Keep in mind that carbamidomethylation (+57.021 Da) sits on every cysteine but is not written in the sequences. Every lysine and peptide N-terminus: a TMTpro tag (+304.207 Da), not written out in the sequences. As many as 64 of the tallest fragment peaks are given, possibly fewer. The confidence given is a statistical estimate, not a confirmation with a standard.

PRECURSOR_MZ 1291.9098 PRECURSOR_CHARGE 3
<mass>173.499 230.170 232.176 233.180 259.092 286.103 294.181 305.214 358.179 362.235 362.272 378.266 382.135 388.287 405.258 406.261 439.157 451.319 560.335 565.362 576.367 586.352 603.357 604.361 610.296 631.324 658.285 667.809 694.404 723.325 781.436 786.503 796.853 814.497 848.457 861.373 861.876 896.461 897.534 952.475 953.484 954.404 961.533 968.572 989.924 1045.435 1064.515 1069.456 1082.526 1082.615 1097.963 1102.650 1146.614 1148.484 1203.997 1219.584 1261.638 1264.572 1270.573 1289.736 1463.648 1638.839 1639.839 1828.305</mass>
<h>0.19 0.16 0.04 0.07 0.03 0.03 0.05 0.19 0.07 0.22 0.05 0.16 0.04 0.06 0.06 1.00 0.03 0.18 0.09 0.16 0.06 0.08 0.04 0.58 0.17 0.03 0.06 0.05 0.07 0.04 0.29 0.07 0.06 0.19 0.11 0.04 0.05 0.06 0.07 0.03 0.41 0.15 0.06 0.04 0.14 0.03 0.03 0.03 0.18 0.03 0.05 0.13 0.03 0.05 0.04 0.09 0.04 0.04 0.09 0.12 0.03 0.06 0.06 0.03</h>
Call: TPTPLM[+15.9949]ANDSTETSEAGEEEEDHEGDSENK
Confidence: 99%
Competing matches: none
Modifications: oxidation on M6; Formula: C144[13C]14H247N37[15N]4O69S; Monoisotopic mass: 3872.7151 Da; Mass error: -1.9 ppm; Intensity explained: 76%; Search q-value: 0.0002; Organism: Rattus norvegicus; Measured neutral mass: 3872.708 Da; Order taken from the database: P2-T3, P4-L5, A7-N8, S10-E12, S14-E15, G17-E18
Explained peaks:
m/z 259.092: internal EE
m/z 305.214: cleaved tag
m/z 358.179: internal PLM[+15.9949]
m/z 378.266: a1
m/z 382.135: internal EDH
m/z 406.261: b1
m/z 439.157: internal DHEG
m/z 451.319: y1
m/z 565.362: y2
m/z 576.367: a3
m/z 586.352: b3-H2O
m/z 604.361: b3
m/z 610.296: y8++
m/z 658.285: internal PLM[+15.9949]AND
m/z 667.809: y9++
m/z 694.404: y3
m/z 723.325: y10-H2O++
m/z 781.436: y4
m/z 786.503: a5
m/z 796.853: y11++
m/z 814.497: b5
m/z 861.373: y12++
m/z 861.876: y12++ M+1
m/z 896.461: y5
m/z 897.534: b6-CH4SO
m/z 953.484: y6
m/z 954.404: y14++
m/z 961.533: b6
m/z 968.572: b7-CH4SO
m/z 989.924: y15++
m/z 1045.435: y16-H2O++
m/z 1064.515: y7-H2O
m/z 1082.526: y7
m/z 1082.615: b8-CH4SO
m/z 1097.963: y17++
m/z 1146.614: b8
m/z 1148.484: y18++
m/z 1203.997: y19-H2O++
m/z 1219.584: y8
m/z 1261.638: b9
m/z 1270.573: prec-CH4SO+++
m/z 1463.648: y10

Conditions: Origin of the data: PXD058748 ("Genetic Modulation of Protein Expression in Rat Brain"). The sample under study is from Rattus norvegicus. Experimental condition: material: whole brain. Proteins were digested with trypsin. Fragmentation was carried out by HCD, with Orbitrap Fusion as the instrument.